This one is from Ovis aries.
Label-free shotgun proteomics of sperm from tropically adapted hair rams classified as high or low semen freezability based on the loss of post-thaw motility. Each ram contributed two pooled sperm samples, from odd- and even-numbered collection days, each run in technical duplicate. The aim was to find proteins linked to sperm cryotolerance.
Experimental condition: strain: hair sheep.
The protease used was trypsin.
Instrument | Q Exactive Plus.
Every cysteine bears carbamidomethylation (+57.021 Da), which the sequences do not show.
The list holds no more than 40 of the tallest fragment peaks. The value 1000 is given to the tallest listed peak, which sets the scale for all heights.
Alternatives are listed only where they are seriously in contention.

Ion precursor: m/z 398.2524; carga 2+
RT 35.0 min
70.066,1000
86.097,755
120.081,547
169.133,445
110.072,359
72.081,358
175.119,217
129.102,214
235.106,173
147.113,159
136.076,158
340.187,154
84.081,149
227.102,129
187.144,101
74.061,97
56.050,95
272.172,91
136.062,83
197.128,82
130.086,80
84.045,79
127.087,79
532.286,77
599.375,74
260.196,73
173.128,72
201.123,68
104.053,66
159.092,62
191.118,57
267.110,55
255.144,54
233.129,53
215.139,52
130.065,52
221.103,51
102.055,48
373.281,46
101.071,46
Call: PVPELLK - unlikely
Neutral mass: 794.490 Da
Peak assignments: {"70.07": "Imm-P", "72.08": "Imm-V", "84.05": "Imm-E-H2O", "84.08": "Imm-K-NH3", "86.10": "Imm-L/I", "102.06": "Imm-E", "129.10": "y1-H2O", "130.09": "y1-NH3", "147.11": "y1", "169.13": "a2", "197.13": "b2", "227.10": "PE internal", "260.20": "y2", "340.19": "PEL internal", "373.28": "y3", "599.38": "y5"}